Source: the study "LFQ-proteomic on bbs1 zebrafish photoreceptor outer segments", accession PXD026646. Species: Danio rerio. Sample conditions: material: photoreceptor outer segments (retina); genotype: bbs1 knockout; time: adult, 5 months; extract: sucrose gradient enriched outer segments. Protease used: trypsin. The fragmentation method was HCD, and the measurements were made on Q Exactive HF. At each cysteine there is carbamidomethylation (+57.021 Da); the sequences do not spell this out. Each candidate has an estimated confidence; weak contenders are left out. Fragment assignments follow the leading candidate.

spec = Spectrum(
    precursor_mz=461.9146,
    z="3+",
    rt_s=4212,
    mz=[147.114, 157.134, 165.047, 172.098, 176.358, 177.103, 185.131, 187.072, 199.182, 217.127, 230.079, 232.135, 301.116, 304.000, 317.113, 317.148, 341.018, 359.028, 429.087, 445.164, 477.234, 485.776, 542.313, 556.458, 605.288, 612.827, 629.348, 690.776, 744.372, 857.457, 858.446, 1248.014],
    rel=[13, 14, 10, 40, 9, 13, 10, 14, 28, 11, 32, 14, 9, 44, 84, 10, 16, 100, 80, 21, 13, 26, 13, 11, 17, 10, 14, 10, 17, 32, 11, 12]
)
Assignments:
147.114  y1
230.079  b3
301.116  b4
485.776  y8^2
542.313  y9^2
629.348  y5
744.372  y6
857.457  y7
Leading candidate: GGDALLLDHTLMK (near certain)
Monoisotopic mass: 1382.7228 Da | Error: -0.6 ppm | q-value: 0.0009 | Source protein: Kynurenine/alpha-aminoadipate aminotransferase, mitochondrial isoform X1 (aadat, A0AC58G314) | Residues: 57-69 | Species: Danio rerio | Measured neutral mass: 1382.722 Da | Stretches of unproven order: G1-D3, H9-M12